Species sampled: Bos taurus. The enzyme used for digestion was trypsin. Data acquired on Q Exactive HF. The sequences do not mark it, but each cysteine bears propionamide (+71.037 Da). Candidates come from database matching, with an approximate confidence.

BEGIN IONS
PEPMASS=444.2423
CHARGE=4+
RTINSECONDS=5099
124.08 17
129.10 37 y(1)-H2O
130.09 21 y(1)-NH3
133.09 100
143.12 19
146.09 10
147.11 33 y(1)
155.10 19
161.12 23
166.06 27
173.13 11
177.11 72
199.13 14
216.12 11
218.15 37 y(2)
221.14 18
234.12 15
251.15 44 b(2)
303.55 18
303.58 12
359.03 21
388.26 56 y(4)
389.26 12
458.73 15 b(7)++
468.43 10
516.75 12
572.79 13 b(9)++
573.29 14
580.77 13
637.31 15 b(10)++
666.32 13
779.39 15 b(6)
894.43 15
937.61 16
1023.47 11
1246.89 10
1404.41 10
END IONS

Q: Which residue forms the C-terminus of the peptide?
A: It is lysine (K).

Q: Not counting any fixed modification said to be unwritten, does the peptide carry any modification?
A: No modification to report.

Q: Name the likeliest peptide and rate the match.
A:
  IHFIMHHLDELGLAK, 0.99

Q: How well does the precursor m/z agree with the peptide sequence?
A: The mass error is +0.3 ppm, as the calculated m/z is 444.2422.

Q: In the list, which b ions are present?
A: b2, b6, b7, b9 and b10.